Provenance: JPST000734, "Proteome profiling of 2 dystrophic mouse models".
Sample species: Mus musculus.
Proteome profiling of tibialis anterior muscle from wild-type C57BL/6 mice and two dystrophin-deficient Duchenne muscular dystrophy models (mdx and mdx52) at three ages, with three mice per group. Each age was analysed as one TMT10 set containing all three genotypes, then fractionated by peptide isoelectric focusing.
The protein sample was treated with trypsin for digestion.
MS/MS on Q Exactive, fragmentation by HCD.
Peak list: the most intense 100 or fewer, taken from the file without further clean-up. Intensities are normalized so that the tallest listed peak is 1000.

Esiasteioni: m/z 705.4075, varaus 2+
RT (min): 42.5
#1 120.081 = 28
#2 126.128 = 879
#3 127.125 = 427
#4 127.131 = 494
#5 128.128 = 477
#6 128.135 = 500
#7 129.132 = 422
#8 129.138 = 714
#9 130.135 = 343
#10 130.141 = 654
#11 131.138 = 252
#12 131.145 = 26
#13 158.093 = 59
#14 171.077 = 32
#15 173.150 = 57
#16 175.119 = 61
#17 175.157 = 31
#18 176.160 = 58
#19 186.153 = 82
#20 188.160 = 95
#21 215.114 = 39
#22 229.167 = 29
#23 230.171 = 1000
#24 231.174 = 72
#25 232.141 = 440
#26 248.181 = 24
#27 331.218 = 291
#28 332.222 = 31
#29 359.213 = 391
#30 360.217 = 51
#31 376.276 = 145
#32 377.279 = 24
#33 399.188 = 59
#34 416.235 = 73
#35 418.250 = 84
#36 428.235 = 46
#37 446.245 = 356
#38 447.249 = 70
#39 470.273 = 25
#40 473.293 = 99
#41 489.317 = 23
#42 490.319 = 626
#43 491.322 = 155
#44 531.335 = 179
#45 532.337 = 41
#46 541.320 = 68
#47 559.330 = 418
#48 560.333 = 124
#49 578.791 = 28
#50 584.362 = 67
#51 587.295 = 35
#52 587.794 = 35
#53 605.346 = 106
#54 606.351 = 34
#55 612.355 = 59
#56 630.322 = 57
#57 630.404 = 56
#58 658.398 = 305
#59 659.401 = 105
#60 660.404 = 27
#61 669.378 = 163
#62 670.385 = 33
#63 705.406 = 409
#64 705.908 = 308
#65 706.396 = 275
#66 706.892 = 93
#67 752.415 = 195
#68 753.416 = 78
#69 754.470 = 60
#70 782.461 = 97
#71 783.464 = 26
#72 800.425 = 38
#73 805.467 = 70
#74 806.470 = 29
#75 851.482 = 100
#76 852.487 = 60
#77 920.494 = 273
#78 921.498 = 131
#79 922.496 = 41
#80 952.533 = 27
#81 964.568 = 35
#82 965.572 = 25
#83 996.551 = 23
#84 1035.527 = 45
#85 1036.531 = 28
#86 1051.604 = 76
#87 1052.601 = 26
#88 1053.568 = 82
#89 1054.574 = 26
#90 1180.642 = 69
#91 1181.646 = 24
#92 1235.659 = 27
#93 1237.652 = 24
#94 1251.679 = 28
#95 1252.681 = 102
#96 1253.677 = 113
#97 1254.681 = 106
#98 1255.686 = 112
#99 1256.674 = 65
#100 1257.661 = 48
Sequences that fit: {"[+229.1629]-ESLVFDNK[+229.1629]": "confident"}
Modifications: a TMT 6/10/11-plex tag on the N-terminus and a TMT 6/10/11-plex tag on K8; Molecular formula: C58[13C]8H106N12[15N]2O19; Precursor error: +2.6 ppm; Intensity explained: 79%; Bond coverage: 7 of 7; Source protein: Alpha-actinin-3 (Actn3, O88990); Termini: one end was not made by the enzyme; Order not shown by the fragments: none
Identified fragments:
* 376.276 = y1
* 490.319 = y2
* 605.346 = y3
* 752.415 = y4
* 851.482 = y5
* 964.568 = y6
* 1051.604 = y7
* 359.213 = b1
* 446.245 = b2
* 559.330 = b3
* 658.398 = b4
* 805.467 = b5
* 920.494 = b6
* 473.293 = y2-NH3
* 428.235 = b2-H2O
* 541.320 = b3-H2O
* 331.218 = a1
* 418.250 = a2
* 531.335 = a3
* 630.404 = a4
* 705.406 = parent²⁺
* 120.081 = Imm-F
* 230.171 = cleaved tag
* 126.128 = reporter
* 127.125 = reporter
* 127.131 = reporter
* 128.128 = reporter
* 128.135 = reporter
* 129.132 = reporter
* 129.138 = reporter
* 130.135 = reporter
* 130.141 = reporter
* 131.138 = reporter
* 131.145 = reporter
* 231.174 = cleaved tag M+1
* 332.222 = a1 M+1
* 360.217 = b1 M+1
* 377.279 = y1 M+1
* 447.249 = b2 M+1
* 491.322 = y2 M+1
* 532.337 = a3 M+1
* 560.333 = b3 M+1
* 606.351 = y3 M+1
* 659.401 = b4 M+1
* 660.404 = b4 M+2
* 705.908 = parent²⁺ M+1
* 753.416 = y4 M+1
* 806.470 = b5 M+1
* 852.487 = y5 M+1
* 921.498 = b6 M+1
* 922.496 = b6 M+2
* 965.572 = y6 M+1
* 1052.601 = y7 M+1